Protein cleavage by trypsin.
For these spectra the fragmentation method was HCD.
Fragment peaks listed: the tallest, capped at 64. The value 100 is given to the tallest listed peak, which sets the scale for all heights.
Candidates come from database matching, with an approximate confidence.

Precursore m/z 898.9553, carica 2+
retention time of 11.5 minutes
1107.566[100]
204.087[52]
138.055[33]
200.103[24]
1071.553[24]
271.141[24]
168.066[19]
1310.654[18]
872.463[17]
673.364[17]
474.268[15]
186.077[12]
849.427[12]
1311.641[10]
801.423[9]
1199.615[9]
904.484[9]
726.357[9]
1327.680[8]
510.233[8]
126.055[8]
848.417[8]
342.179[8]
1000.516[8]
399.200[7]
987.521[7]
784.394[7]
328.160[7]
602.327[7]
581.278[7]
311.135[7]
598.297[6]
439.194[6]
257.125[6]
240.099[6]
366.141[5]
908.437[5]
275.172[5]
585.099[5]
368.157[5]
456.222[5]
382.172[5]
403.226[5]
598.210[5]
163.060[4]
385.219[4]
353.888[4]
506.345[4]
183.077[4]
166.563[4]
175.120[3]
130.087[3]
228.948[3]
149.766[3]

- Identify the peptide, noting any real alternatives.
  1. AQAAQQQAQAQAQAQQK (confidence 99%)

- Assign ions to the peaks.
  130.087,y1-NH3
183.077,b2-NH3
200.103,b2
271.141,b3
275.172,y2
328.160,int AQQ
342.179,b4
385.219,y3-H2O
399.200,int QAAQ
403.226,y3
456.222,int AQQQ
474.268,y4
598.297,b6
602.327,y5
673.364,y6
726.357,b7
784.394,y7-NH3
801.423,y7
872.463,y8
1000.516,y9
1071.553,y10
1199.615,y11
1310.654,y12-NH3
1327.680,y12

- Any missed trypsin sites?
  No, none.

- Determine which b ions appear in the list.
  b2, b3, b4, b6 and b7.